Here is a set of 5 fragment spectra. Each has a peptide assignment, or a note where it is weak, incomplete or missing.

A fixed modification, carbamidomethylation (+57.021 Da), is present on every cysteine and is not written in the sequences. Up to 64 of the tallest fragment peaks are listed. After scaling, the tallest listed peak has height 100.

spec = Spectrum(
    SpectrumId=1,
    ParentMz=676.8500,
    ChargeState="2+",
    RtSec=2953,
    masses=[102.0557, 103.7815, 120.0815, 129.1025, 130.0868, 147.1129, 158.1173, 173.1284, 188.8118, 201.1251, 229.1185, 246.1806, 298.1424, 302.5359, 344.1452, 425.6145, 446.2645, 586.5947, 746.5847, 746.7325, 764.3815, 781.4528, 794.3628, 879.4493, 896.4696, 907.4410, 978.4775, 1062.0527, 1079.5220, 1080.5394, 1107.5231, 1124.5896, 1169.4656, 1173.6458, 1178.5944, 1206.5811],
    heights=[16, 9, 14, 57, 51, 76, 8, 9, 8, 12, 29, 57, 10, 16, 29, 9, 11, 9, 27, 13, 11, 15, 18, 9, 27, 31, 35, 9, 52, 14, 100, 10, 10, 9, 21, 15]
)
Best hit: none found
Neutral mass: 1351.685 Da

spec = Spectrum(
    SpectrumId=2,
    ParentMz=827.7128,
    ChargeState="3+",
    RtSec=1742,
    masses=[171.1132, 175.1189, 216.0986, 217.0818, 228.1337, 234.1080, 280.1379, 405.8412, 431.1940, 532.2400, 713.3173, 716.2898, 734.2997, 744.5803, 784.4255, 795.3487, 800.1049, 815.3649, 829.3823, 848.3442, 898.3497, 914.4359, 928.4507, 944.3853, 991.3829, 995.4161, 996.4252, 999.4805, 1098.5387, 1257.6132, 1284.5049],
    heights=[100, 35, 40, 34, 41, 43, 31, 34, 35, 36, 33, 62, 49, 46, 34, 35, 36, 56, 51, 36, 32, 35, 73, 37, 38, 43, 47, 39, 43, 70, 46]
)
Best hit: GILGYTEHQVVSSDFNSDTHSST - 0.90
Explained intensity: 39%
Bond coverage: 8 of 22
Neutral mass: 2480.117 Da
Annotated peaks:
171.1132 → b_2
216.0986 → y_4(2+)
431.1940 → y_4
532.2400 → y_5
716.2898 → y_7-18
734.2997 → y_7
848.3442 → y_8
995.4161 → y_9
996.4252 → y_9 13C
999.4805 → b_9
1284.5049 → y_12

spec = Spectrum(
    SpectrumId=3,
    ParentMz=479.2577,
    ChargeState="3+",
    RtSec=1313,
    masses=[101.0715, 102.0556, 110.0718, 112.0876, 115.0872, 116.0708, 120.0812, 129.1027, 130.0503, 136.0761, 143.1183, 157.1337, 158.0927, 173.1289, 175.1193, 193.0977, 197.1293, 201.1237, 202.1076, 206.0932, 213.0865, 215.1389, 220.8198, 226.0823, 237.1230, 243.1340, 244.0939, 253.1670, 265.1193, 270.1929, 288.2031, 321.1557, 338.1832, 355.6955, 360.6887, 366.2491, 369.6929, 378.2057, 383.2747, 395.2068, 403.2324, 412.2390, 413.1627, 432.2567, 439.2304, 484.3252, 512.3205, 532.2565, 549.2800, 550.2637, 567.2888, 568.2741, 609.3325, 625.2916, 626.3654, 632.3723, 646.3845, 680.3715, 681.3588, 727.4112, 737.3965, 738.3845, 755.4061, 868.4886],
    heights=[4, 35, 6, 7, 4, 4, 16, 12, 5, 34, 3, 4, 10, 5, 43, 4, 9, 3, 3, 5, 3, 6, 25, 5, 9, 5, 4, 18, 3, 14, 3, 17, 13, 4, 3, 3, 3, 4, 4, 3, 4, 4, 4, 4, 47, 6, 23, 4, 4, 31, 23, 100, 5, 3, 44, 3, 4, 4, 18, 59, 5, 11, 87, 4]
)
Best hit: (+43.01)-ARLELEIETYR - 0.75
Neutral mass: 1434.751 Da
Annotated peaks:
102.0556 → Imm-E
112.0876 → Imm-R-17
136.0761 → Imm-Y
158.0927 → y_1-17
175.1193 → y_1
215.1389 → internal-LE-28
237.1230 → internal-TY-28
243.1340 → internal-LE
265.1193 → internal-TY
270.1929 → internal-RL
321.1557 → y_2-17
338.1832 → y_2
369.6929 → b_6-17(2+)
378.2057 → b_6(2+)
439.2304 → y_3
512.3205 → internal-RLEL
550.2637 → y_4-18
568.2741 → y_4
609.3325 → b_5-17
626.3654 → b_5
681.3588 → y_5
727.4112 → a_6
737.3965 → b_6-18
738.3845 → b_6-17
755.4061 → b_6
868.4886 → b_7

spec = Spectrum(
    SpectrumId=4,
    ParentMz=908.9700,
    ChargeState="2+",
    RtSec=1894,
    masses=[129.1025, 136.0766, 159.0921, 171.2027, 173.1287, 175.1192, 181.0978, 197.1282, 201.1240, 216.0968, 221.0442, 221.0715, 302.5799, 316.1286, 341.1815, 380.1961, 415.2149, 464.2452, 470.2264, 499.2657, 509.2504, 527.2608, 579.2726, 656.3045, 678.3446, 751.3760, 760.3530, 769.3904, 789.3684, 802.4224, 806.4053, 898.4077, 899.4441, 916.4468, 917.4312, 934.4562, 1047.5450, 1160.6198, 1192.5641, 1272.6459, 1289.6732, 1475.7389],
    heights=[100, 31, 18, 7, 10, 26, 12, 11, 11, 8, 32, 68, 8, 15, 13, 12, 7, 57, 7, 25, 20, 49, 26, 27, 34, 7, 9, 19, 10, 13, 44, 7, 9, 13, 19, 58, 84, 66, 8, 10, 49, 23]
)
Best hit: KESSHSLQIQHQTHR via the M+1 peak - 0.65 or KESSHSLIQQHQTHR via the M+1 peak - 0.15
These differ by one swap of neighbours.
Neutral mass: 1815.925 Da (M+1 peak)
Annotated peaks (top candidate):
175.1192 → y_1
656.3045 → b_6
678.3446 → y_5
751.3760 → b_7-18
769.3904 → b_7
789.3684 → y_6-17
806.4053 → y_6
1047.5450 → y_8
1160.6198 → y_9

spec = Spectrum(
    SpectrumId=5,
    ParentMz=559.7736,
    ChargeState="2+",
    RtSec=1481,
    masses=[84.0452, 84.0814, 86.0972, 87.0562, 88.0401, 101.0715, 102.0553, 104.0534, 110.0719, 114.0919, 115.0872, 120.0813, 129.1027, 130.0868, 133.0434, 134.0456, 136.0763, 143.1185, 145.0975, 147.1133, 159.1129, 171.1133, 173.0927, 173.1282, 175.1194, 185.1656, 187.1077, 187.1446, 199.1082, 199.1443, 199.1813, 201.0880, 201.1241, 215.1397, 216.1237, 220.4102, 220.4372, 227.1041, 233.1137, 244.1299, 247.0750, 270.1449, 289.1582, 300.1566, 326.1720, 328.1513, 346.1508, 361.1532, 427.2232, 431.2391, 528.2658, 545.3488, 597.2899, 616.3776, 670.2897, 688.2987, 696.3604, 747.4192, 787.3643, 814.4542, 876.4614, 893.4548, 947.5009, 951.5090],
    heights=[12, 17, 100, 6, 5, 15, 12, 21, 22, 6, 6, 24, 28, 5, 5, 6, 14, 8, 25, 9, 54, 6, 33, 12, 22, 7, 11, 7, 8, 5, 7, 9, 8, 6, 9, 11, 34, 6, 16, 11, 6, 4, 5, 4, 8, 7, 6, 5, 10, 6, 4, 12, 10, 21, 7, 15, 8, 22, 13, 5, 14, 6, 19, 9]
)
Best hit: TPEVTCVVVD - 0.90
Explained intensity: 15%
Bond coverage: 8 of 9
Neutral mass: 1117.533 Da
Annotated peaks:
84.0452 → Imm-E-18
88.0401 → Imm-D
102.0553 → Imm-E
133.0434 → Imm-C(cam)
134.0456 → y_1
171.1133 → a_2
199.1082 → b_2
233.1137 → y_2
300.1566 → a_3
328.1513 → b_3
427.2232 → b_4
528.2658 → b_5
670.2897 → b_6-18
688.2987 → b_6
787.3643 → b_7

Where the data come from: The proteins were cleaved with trypsin. Data were collected with HCD fragmentation on Q Exactive HF.